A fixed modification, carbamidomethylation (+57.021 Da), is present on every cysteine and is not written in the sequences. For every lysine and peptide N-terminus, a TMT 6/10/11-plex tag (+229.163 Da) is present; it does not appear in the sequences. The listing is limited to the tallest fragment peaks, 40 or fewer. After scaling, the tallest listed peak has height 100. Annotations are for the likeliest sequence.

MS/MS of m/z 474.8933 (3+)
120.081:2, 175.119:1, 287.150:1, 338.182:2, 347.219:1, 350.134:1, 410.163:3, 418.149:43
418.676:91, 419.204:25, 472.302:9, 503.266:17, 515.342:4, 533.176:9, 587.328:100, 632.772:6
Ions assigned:
* 120.081 = imm(F)
* 175.119 = y_1
* 410.163 = y_5-NH3^2
* 418.149 = y_2
* 418.676 = y_5^2
* 419.204 = internal-DFR
* 472.302 = b_2
* 503.266 = b_6^2
* 533.176 = y_3
* 587.328 = b_3
Plausible peptides:
  LEDFRDY(ph)R | 0.99
Modified residues: phosphorylation on Y7
Molecular formula: C57[13C]4H93N15[15N]O21P
Error: +2.6 ppm
Matched intensity: 95%
Bond coverage: 5 of 7
Residues the ladder does not order: L1-E2, F4-R5

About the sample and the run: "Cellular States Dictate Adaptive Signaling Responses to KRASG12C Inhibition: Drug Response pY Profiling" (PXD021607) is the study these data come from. Sample from Homo sapiens. Sample conditions: material: KRAS G12C lung cancer cell lines; genotype: KRAS G12C; extract: phosphotyrosine peptide enrichment (anti-pY-1000 and IMAC). The enzyme used for digestion was trypsin. Acquired on Q Exactive.